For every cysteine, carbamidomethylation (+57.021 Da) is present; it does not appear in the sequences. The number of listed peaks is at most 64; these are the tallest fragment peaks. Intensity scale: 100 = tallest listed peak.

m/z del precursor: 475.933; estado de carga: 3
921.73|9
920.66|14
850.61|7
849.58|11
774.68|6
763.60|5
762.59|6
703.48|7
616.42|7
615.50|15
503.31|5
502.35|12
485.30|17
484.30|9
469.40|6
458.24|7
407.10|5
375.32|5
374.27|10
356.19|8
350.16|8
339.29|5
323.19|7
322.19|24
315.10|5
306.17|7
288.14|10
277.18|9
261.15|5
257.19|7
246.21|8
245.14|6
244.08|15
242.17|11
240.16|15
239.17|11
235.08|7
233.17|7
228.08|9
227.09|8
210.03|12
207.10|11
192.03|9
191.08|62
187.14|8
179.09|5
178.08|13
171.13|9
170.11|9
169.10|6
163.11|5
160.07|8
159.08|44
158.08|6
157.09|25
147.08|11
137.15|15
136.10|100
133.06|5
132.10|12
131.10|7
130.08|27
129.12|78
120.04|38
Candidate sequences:
* DFSKPIQGPLAPR (low, 60%)
Precursor neutral mass: 1424.777 Da
Ions assigned:
imm. F: 120.04
y1-H2O+: 157.09
a3+: 322.19
b5++: 288.14
y5++: 277.18
b3+: 350.16
a2+: 235.08

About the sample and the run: Digestion protease: trypsin. Fragmented by HCD. MS2 resolution: low (0.5 m/z tolerance).